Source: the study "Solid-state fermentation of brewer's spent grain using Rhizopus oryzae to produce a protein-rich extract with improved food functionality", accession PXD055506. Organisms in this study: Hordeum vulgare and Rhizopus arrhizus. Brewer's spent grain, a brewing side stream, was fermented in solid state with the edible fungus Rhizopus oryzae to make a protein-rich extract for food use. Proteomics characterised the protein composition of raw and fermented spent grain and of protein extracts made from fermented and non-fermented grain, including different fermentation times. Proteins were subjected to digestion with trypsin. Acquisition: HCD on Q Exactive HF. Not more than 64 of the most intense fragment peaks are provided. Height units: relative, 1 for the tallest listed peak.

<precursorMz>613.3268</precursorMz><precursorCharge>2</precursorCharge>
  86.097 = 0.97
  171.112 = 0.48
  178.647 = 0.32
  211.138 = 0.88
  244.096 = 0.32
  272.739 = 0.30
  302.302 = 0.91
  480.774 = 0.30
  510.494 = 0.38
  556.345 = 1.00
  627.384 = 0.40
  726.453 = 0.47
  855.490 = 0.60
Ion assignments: y5+ = 556.345 | y6+ +A = 627.384 | y7+ +V = 726.453 | y8+ +E = 855.490 | internal-VA = 171.112 | Imm-L/I = 86.097
Ranking:
1) GDPTEVAPALQK: 90%
Modifications: none; Calculated mass: 1224.6350 Da; Precursor mass error: +3.3 ppm; Cleavages seen: 4 of 11; Species: Rhizopus oryzae; Neutral mass: 1224.639 Da